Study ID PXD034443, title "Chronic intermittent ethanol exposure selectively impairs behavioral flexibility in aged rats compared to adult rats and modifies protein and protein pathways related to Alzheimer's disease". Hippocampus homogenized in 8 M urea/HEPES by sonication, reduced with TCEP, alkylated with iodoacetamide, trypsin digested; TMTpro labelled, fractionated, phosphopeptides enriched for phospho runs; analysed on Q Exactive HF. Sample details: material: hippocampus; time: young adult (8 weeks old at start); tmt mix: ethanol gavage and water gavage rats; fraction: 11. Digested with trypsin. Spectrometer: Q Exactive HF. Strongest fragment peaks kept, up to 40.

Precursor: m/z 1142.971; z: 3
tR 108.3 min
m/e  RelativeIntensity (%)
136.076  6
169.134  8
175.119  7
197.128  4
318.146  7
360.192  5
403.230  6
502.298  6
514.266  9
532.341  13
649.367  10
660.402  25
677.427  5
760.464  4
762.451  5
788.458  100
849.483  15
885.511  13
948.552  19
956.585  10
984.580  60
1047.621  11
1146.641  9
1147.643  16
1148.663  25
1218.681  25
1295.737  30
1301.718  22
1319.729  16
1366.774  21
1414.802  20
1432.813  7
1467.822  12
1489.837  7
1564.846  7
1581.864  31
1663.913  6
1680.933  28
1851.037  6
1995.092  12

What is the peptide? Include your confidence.
(+304.21)-AGVQQPVYATIGSGIVNTAFTVVSLFVVER
Confidence in the match: 99%
Lower-ranked matches: nothing close

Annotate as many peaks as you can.
imm Y at 136.08 | internal PV-CO at 169.13 | y1 at 175.12 | internal PV at 197.13 | internal PVY at 360.19 | y3 at 403.23 | y4 at 502.30 | b3 at 532.34 | y5 at 649.37 | b4 at 660.40 | a5 at 760.46 | y6 at 762.45 | b5 at 788.46 | y7 at 849.48 | b6 at 885.51 | y8 at 948.55 | a7 at 956.59 | b7 at 984.58 | y9 at 1047.62 | b8 at 1147.64 | y10 at 1148.66 | b9 at 1218.68 | y11 at 1295.74 | b10-H2O at 1301.72 | b10 at 1319.73 | y12 at 1366.77 | b11-H2O at 1414.80 | b11 at 1432.81 | y13 at 1467.82 | b12 at 1489.84 | y14-NH3 at 1564.85 | y14 at 1581.86 | y15-NH3 at 1663.91 | y15 at 1680.93 | y17 at 1851.04 | y19 at 1995.09

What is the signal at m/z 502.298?
The ion observed at m/z 502.298 is y4. It represents the last 4 residues (VVER), charge 1+.

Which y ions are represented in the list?
y1, y3, y4, y5, y6, y7, y8, y9, y10, y11, y12, y13, y14, y15, y17 and y19.

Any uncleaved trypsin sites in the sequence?
The peptide contains none.

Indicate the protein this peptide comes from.
Solute carrier family 2, facilitated glucose transporter member 1 (Slc2a1, P11167), residues 301 to 330.